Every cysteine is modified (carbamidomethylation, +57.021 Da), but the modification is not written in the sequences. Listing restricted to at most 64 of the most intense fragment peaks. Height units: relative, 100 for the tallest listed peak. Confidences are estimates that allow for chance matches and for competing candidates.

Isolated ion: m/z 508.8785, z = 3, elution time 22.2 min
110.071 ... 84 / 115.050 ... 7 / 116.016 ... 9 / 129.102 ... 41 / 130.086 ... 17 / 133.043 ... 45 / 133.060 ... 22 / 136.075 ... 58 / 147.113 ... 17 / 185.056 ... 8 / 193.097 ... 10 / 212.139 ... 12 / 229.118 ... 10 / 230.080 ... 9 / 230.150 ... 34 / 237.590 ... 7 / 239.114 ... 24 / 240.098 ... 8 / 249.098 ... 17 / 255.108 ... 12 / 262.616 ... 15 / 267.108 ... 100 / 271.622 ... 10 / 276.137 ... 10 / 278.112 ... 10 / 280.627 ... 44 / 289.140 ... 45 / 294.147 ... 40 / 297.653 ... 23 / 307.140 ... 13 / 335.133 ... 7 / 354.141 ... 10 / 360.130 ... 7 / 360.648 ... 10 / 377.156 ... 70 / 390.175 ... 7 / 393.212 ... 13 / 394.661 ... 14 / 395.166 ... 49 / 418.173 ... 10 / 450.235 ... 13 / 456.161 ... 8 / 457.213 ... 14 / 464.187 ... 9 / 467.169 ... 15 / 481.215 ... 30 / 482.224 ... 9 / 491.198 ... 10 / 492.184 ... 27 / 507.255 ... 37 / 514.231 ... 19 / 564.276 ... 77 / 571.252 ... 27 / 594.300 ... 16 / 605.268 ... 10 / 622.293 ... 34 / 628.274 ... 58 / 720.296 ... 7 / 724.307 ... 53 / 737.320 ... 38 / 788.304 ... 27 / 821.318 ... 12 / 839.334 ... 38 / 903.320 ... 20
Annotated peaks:
147.11 y1+
294.15 y2+
457.21 y3+
514.23 y4+
571.25 y5+
628.27 y6+
788.30 y7+
267.11 b2+
395.17 b3+
255.11 b4++
622.29 b5+
737.32 b6+
129.10 y1-H2O+
130.09 y1-NH3+
230.15 y2-CH4SO+
276.14 y2-H2O+
393.21 y3-CH4SO+
450.24 y4-CH4SO+
507.26 y5-CH4SO+
564.28 y6-CH4SO+
724.31 y7-CH4SO+
839.33 y8-CH4SO+
249.10 b2-H2O+
377.16 b3-H2O+
491.20 b4-H2O+
492.18 b4-NH3+
605.27 b5-NH3+
720.30 b6-NH3+
360.65 b6-NH3++
239.11 a2+
594.30 a5+
115.05 int GG
229.12 int ID
278.11 int GGY
335.13 int GGGY
110.07 imm. H
133.04 imm. C(cam)
136.08 imm. Y
Call: HEQNIDCGGGYM(ox)K (0.99)
Mods: oxidation on M12
Molecular formula: C61H93N19O23S2
Monoisotopic mass: 1523.6133 Da
Bond coverage: 11 of 12
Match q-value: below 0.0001
Precursor neutral mass: 1523.614 Da
Residues the ladder does not order: H1-E2

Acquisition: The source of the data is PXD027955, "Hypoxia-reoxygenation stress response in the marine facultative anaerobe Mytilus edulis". Sample source (organism): Mytilus edulis. The proteins underwent trypsin digestion. The experiment used Q Exactive as its mass spectrometer.